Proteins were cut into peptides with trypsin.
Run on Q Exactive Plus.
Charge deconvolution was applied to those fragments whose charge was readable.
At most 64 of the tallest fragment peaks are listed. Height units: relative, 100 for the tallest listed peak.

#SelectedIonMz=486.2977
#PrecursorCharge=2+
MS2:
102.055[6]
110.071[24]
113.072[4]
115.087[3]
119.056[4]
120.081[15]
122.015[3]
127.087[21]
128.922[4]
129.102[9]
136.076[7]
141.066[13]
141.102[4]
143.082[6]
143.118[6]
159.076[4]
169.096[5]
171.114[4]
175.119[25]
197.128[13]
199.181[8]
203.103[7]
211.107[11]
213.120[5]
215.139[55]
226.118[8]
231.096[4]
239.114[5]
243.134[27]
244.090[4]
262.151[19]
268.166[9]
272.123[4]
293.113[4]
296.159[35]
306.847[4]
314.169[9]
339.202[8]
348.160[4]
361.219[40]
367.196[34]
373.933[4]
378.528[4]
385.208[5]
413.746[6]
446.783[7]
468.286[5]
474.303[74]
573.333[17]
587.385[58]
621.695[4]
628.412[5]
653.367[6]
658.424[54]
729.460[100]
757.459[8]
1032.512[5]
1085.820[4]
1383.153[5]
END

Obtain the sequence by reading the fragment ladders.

The precursor at m/z 486.2977 with charge 2+ has a neutral mass of 970.581 Da.

The y series goes from the C-terminus, and its starting value is water plus a proton (19.018):
y1 175.119: +156.101 = R
y2 262.151: +87.032 = S
y3 361.219: +99.068 = V
y4 474.303: +113.084 = L/I
y5 587.385: +113.082 = L/I
y6 658.424: +71.039 = A
y7 729.460: +71.036 = A
End of the y ladder to MH+: 242.13 = a gap that may be E + L/I, or K + N (this step gives no order)

Here is the b series, read from the N-terminus and starting from a proton (1.007):
b2 243.134: +242.127 = a gap that may be E + L/I, or K + N (this step gives no order)
b3 314.169: +71.035 = A
b4 385.208: +71.039 = A

What the steps support is {242.127}AALLVSR; they leave the rest open. L is written for L/I.

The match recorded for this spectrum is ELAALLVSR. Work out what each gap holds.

242.127 = EL (calculated 242.127)
Peptide mass: 970.581 Da (calculated).

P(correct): 99%
Interpreted peaks: 175.119 is y1; 262.151 is y2; 361.219 is y3; 474.303 is y4; 587.385 is y5; 658.424 is y6; 729.460 is y7; 243.134 is b2; 314.169 is b3; 385.208 is b4; 296.159 is b3-H2O; 367.196 is b4-H2O; 102.055 is a1; 215.139 is a2; 115.087 is AA-CO internal; 143.082 is AA internal